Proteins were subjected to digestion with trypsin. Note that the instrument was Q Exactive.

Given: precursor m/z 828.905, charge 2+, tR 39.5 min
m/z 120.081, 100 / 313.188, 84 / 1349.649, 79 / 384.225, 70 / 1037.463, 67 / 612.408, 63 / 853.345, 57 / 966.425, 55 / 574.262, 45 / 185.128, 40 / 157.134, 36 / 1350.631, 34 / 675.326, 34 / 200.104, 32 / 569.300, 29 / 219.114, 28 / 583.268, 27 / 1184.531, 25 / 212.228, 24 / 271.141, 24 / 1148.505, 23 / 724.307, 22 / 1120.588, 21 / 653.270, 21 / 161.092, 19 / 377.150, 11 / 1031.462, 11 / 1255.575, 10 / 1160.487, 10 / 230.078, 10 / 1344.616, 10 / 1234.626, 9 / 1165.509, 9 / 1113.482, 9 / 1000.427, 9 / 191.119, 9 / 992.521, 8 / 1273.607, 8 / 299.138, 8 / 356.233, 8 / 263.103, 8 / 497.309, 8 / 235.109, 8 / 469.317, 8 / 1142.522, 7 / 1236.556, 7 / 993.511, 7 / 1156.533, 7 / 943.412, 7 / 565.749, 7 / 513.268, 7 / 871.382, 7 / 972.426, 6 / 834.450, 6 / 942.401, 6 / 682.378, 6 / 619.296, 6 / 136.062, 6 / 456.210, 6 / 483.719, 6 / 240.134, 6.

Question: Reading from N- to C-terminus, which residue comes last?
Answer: That is alanine (A).

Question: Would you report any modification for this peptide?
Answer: No modification to report.

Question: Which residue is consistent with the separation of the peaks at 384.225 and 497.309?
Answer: The gap equals 113.084 and corresponds to leucine or isoleucine (L/I), which has a residue mass of 113.084.

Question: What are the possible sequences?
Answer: {"LAQAIEAHGTQNDFAA": "99%"}

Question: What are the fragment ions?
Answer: 120.08 immonium F; 313.19 b3; 1349.65 b13; 384.23 b4; 185.13 b2; 157.13 a2; 675.33 b13^2; 200.10 internal AQ; 219.11 internal FA; 271.14 internal AQA; 1120.59 b11; 161.09 y2; 377.15 internal NDF; 1031.46 y10; 1255.58 y12-H2O; 1160.49 y11; 230.08 internal ND; 1344.62 y13; 1234.63 b12; 191.12 internal FA-CO; 992.52 b10; 356.23 a4; 263.10 internal DF; 497.31 b5; 235.11 internal DF-CO; 469.32 a5; 943.41 y9-H2O iso1; 834.45 b8; 942.40 y9-H2O